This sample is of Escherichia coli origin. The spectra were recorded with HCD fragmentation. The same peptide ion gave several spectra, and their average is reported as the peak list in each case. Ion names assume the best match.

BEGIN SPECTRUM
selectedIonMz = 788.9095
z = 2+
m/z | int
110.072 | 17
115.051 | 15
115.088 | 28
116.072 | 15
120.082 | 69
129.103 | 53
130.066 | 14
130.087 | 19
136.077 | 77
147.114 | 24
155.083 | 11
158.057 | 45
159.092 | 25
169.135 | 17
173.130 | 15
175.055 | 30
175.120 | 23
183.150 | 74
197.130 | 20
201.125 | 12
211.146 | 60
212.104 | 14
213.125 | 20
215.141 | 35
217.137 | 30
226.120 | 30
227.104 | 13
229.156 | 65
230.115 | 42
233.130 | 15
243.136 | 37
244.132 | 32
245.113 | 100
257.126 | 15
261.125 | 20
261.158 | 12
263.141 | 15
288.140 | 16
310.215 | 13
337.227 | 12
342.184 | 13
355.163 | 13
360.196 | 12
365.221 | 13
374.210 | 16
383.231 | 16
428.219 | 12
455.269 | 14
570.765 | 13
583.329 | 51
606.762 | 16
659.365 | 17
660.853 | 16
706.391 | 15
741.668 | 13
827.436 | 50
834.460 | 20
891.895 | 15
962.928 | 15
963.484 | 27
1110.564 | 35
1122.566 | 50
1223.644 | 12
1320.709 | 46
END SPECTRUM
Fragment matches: imm(F) = 120.08; y11 = 1320.71; b1 = 158.06; y9 = 1110.56; y8 = 963.48; y1 = 175.12; y7 = 834.46; y11^2 = 660.85; b2 = 257.13; y6 = 706.39; y10 = 1223.64
Best candidate: [Carbamyl]-NVPLFEQALEFAR - confident, 99%
Mods: carbamylation on the N-terminus | Share of listed intensity explained: 19% | Protein: Isoaspartyl dipeptidase (iadA, P39377)